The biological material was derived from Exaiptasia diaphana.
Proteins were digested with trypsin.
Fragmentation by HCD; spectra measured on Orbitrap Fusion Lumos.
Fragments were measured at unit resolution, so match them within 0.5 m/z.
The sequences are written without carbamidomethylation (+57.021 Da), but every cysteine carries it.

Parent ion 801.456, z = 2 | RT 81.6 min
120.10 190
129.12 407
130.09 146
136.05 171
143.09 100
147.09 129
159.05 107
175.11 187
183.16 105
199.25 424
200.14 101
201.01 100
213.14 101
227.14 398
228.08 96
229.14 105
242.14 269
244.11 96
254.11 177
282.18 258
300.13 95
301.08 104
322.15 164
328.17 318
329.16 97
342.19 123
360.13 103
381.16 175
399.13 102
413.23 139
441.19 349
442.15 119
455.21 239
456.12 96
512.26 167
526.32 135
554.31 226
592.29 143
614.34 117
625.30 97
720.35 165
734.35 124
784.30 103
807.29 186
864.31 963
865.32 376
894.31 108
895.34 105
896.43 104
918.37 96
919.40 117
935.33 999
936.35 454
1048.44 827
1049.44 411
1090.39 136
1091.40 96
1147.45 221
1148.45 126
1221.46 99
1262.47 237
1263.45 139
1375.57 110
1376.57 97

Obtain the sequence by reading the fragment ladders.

With a charge of 2+, the precursor at m/z 801.456 amounts to 1600.897 Da as a neutral molecule.

y series | from C-terminus | start H2O + H+ (19.018):
y1 175.11: +156.09 = R
y ion 592.29: +417.18 = residues not identified by this step
y ion 807.29: +215.00 = a mass that would fit K/Q + S, or N + T
y ion 864.31: +57.02 = G
y ion 935.33: +71.02 = A
y ion 1048.44: +113.11 = L/I
y ion 1147.45: +99.01 = V
y ion 1262.47: +115.02 = D
y ion 1375.57: +113.10 = L/I
Subtract the last y ion from the whole peptide (MH+): 226.33 = a mass that would fit E + P, or L/I + L/I

Take a proton (1.007) as the start and read the b series from the N-terminus:
b2 227.14: +226.13 = a mass that would fit E + P, or L/I + L/I
b4 455.21: +228.07 = a mass that would fit D + L/I, or E + V, or M + P, or N + N
b5 554.31: +99.10 = V

Result: <226.13>LDVLAG<215.00><417.18>R, incomplete where a mass is shown. Mass does not tell L from I, so L stands for either.

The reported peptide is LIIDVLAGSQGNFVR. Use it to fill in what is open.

The gap of 226.13 is LI, calculated 226.168.
The gap of 215.00 is SQ, calculated 215.091.
The gap of 417.18 is GNFV, calculated 417.201.
Calculated mass 1600.894 Da; observed 1600.897 Da.

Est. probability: 99%
Explained peaks: [(120.10, "imm F"), (175.11, "y1"), (199.25, "a2"), (227.14, "b2"), (322.15, "b3-H2O"), (455.21, "b4"), (456.12, "b4 13C"), (526.32, "a5"), (554.31, "b5"), (592.29, "y5"), (720.35, "y6 or b7-H2O"), (807.29, "y7"), (864.31, "y8"), (865.32, "y8 13C"), (918.37, "y9-NH3"), (935.33, "y9"), (936.35, "y9 13C"), (1048.44, "y10"), (1049.44, "y10 13C"), (1147.45, "y11"), (1148.45, "y11 13C"), (1262.47, "y12"), (1263.45, "y12 13C"), (1375.57, "y13"), (1376.57, "y13 13C")]